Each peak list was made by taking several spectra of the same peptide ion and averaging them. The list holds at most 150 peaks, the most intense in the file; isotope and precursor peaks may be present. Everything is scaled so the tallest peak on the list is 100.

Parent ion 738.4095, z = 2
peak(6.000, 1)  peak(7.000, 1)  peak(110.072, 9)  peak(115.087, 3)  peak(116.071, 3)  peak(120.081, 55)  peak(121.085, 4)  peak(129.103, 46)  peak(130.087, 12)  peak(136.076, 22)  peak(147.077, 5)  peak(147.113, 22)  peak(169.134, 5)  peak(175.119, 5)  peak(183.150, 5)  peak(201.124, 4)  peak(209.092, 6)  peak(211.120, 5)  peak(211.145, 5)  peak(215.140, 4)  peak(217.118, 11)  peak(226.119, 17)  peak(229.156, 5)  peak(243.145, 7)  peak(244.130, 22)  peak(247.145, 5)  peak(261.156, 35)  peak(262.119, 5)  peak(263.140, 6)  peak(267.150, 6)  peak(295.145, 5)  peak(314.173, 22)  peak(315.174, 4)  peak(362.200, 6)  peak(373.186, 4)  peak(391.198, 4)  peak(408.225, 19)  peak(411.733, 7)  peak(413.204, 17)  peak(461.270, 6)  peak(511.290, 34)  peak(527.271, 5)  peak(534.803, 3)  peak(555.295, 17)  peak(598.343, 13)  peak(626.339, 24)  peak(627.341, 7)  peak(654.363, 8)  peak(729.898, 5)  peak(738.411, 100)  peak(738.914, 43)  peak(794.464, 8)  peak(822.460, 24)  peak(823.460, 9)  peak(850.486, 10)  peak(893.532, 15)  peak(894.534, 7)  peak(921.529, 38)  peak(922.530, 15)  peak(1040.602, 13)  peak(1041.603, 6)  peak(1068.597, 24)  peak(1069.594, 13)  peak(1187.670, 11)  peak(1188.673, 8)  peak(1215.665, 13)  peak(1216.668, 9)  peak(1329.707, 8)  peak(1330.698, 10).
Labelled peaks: 147.113 (y1 +K), 261.156 (y2 +N), 408.225 (y3 +F), 555.295 (y4 +F), 654.363 (y5 +V), 850.486 (y7 +PV), 527.271 (b5), 626.339 (b6 +V), 362.200 (b7++ +P), 822.460 (b8 +V), 411.733 (b8++), 921.529 (b9 +V), 461.270 (b9++), 1068.597 (b10 +F), 534.803 (b10++), 1215.665 (b11 +F), 1329.707 (b12 +N), 129.103 (y1-H2O), 130.087 (y1-NH3), 243.145 (y2-H2O), 244.130 (y2-NH3), 391.198 (y3-NH3), 211.120 (b2-NH3), 598.343 (a6), 794.464 (a8), 893.532 (a9), 1040.602 (a10), 1187.670 (a11), 729.898 (precursor-NH3++), 738.411 (precursor++), 247.145 (VF internal), 262.119 (FN internal), 267.150 (FF-CO internal), 295.145 (FF internal), 120.081 (imm F), 121.085 (imm F iso1), 627.341 (b6 iso1), 738.914 (precursor++ iso1), 823.460 (b8 iso1), 894.534 (a9 iso1), 922.530 (b9 iso1), 1041.603 (a10 iso1), 1069.594 (b10 iso1), 1188.673 (a11 iso1), 1216.668 (b11 iso1), 1330.698 (b12 iso1)
Best hit: ARGQNVPVVFFNK (confidence 99%)
Modifications: none | Calculated mass: 1474.8045 Da | Share of listed intensity explained: 79% | Backbone bonds with an ion: 8 of 12 | Order not shown by the fragments: A1-N5

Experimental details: The sample originates from Escherichia coli. Fragmentation method: HCD.